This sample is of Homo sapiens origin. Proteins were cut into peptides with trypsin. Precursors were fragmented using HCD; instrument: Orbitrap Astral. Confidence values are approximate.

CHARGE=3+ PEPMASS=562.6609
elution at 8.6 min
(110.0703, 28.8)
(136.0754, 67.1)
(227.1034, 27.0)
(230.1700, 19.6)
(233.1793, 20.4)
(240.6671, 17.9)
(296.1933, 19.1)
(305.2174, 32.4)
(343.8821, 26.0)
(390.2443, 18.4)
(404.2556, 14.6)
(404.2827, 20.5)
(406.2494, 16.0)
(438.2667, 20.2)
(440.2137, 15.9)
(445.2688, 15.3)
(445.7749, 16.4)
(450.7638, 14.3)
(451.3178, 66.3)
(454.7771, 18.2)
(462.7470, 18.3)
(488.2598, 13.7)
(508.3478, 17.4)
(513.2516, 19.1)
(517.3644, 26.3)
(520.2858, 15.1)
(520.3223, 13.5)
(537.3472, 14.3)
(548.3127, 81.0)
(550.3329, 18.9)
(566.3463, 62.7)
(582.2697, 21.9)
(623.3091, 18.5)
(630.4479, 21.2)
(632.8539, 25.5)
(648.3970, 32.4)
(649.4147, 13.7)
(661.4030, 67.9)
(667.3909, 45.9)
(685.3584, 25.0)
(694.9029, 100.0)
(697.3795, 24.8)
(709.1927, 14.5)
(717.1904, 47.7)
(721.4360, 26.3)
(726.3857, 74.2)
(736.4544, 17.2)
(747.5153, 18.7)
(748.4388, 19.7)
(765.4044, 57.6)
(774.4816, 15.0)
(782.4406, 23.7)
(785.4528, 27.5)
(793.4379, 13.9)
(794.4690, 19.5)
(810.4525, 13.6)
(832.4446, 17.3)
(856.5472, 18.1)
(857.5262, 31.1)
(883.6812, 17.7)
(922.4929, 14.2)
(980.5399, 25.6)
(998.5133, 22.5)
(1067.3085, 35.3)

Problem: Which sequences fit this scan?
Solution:
#1 [+304.2071]-GWLLTSGTDK[+304.2071] (99%)

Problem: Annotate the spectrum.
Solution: 548.3127 b2; 661.4030 b3; 451.3178 y1; 566.3463 y2; 667.3909 y3; 857.5262 b5-H2O; 774.4816 b4; 793.4379 y5-H2O; 520.3223 a2